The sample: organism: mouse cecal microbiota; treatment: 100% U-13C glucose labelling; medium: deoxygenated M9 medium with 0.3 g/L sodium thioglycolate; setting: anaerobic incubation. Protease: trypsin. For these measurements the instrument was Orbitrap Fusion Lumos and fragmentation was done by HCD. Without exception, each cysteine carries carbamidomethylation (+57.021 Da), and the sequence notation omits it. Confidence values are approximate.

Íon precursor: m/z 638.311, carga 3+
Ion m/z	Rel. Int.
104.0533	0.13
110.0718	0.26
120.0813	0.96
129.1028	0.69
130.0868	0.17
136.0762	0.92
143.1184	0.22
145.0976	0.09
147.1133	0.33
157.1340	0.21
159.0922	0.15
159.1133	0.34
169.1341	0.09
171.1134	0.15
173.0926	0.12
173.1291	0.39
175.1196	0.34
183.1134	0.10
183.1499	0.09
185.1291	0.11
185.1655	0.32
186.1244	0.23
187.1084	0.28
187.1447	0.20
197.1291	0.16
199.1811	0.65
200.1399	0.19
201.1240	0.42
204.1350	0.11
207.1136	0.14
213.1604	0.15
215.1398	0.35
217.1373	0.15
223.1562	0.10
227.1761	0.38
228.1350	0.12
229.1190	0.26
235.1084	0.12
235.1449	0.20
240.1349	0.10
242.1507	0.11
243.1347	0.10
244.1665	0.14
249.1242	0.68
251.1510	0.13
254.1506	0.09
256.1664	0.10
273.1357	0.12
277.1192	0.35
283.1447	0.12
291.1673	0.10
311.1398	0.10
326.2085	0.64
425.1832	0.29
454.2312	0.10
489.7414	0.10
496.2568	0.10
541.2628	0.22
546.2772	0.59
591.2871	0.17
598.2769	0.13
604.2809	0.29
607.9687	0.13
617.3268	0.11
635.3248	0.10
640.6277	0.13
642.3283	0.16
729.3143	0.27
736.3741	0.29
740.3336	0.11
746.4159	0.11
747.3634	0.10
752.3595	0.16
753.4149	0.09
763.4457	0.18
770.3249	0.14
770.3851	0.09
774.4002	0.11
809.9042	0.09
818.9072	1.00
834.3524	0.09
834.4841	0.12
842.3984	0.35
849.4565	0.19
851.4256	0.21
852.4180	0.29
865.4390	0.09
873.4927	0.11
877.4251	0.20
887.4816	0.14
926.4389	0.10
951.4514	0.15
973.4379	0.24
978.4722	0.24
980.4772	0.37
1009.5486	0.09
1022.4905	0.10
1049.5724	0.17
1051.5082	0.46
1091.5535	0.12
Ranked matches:
1. FEPGDEKEVELVSYSGK (prob. 99%)
Theoretical neutral mass: 1911.9102 Da; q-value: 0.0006; Observed mass: 1911.911 Da; Residues whose order the peaks leave open: F1-E2, G4-E10, L11-V12
Ion assignments:
818.9072: y15++
120.0813: imm F
136.0762: imm Y
129.1028: y1-H2O
249.1242: a2
546.2772: y15+++
277.1192: b2
147.1133: y1
187.1084: y2-NH3
186.1244: y2-H2O
541.2628: y5
130.0868: y1-NH3
204.1350: y2
454.2312: y4
291.1673: y3
809.9042: y15-H2O++
770.3851: y14++
753.4149: y7
865.4390: y8-NH3